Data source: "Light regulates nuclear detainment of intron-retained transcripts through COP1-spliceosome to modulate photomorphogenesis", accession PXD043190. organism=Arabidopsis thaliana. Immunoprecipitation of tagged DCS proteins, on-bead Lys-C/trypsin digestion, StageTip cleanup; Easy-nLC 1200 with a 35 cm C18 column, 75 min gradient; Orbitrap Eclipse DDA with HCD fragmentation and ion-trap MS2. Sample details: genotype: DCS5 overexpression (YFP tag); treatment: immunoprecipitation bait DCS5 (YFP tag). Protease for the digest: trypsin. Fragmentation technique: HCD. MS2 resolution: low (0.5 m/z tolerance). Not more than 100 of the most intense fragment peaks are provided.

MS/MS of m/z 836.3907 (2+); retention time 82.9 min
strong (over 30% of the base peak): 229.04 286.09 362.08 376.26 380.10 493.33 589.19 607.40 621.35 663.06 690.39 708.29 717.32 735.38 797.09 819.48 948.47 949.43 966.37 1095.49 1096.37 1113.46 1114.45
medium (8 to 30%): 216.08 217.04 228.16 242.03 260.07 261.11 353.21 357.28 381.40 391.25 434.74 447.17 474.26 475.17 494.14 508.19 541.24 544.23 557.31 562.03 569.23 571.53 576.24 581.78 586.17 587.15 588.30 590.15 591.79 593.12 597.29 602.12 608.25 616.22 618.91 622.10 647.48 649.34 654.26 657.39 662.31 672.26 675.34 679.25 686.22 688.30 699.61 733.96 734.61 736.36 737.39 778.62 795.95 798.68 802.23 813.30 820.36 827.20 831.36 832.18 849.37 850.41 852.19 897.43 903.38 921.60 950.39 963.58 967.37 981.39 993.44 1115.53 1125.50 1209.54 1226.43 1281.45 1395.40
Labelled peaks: y3 at 260.07; b2 at 217.04; b3 at 380.10; b4 at 493.33; b5 at 607.40; b6 at 708.29; b8 at 966.37; b9 at 1113.46; y6-H2O at 541.24; y7-H2O at 688.30; b3-H2O at 362.08; b5-H2O at 589.19; b6-H2O at 690.39; b10-NH3 at 1209.54; b5 iso1 at 608.25; b8 iso1 at 967.37; b9 iso1 at 1114.45
Rank 1: DTYLNTEEFIDAVAA (0.99)
Share of listed intensity explained: 25% | Cleavages seen: 8 of 14 | Precursor neutral mass: 1670.767 Da | Specificity: one end was not made by the enzyme | Order not shown by the fragments: D1-T2, I10-A12, V13-A15